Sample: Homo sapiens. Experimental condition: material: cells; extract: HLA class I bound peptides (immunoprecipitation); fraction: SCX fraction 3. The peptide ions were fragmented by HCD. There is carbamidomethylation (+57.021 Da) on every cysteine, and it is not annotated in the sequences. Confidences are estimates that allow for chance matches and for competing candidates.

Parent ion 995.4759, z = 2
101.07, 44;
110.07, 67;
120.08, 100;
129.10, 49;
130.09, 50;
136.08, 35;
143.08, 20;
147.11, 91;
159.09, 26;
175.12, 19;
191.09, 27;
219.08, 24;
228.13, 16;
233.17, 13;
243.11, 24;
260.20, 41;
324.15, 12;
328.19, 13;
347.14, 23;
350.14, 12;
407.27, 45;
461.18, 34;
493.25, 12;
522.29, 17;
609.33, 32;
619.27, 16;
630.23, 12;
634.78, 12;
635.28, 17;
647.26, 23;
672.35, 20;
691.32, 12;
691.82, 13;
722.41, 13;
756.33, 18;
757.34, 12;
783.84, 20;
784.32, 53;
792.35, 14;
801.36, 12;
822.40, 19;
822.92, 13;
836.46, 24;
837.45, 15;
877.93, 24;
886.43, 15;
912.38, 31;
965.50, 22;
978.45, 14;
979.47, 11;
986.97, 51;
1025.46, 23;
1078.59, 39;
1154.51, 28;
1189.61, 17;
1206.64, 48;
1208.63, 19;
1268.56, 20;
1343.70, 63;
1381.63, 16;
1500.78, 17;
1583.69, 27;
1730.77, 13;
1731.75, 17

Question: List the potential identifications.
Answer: SMQNWHQLENLSN(+0.98)FIK
Reliability: almost certain

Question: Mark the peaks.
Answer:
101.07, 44 Q immonium;
110.07, 67 H immonium;
120.08, 100 F immonium;
129.10, 49 y1-H2O;
130.09, 50 y1-NH3;
136.08, 35 unknown;
143.08, 20 unknown;
147.11, 91 y1;
159.09, 26 W immonium;
175.12, 19 unknown;
191.09, 27 a2;
219.08, 24 b2;
228.13, 16 internal NL;
233.17, 13 unknown;
243.11, 24 internal QN;
260.20, 41 y2;
324.15, 12 internal WH;
328.19, 13 unknown;
347.14, 23 b3;
350.14, 12 internal SN(+0.98)F;
407.27, 45 y3;
461.18, 34 b4;
493.25, 12 unknown;
522.29, 17 y4;
609.33, 32 y5;
619.27, 16 a5;
630.23, 12 b5-NH3;
634.78, 12 b10++;
635.28, 17 b10++ 13C;
647.26, 23 b5;
672.35, 20 y11++;
691.32, 12 b11++;
691.82, 13 b11++ 13C;
722.41, 13 y6;
756.33, 18 a6;
757.34, 12 unknown;
783.84, 20 b13-NH3++;
784.32, 53 b6;
792.35, 14 b13++;
801.36, 12 unknown;
822.40, 19 y13++;
822.92, 13 unknown;
836.46, 24 y7;
837.45, 15 unknown;
877.93, 24 y14-NH3++;
886.43, 15 y14++;
912.38, 31 b7;
965.50, 22 y8;
978.45, 14 unknown;
979.47, 11 unknown;
986.97, 51 precursor-NH3++;
1025.46, 23 b8;
1078.59, 39 y9;
1154.51, 28 b9;
1189.61, 17 y10-NH3;
1206.64, 48 y10;
1208.63, 19 unknown;
1268.56, 20 b10;
1343.70, 63 y11;
1381.63, 16 b11;
1500.78, 17 unknown;
1583.69, 27 b13;
1730.77, 13 b14;
1731.75, 17 unknown

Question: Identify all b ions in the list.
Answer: b2, b3, b4, b5, b6, b7, b8, b9, b10, b11, b13 and b14.

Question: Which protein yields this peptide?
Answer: Calponin-2 (CNN2, Q99439), residues 78 to 93.

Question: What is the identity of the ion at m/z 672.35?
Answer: The signal at m/z 672.35 corresponds to y11++, namely the last 11 residues (HQLENLSNFIK), charge 2+.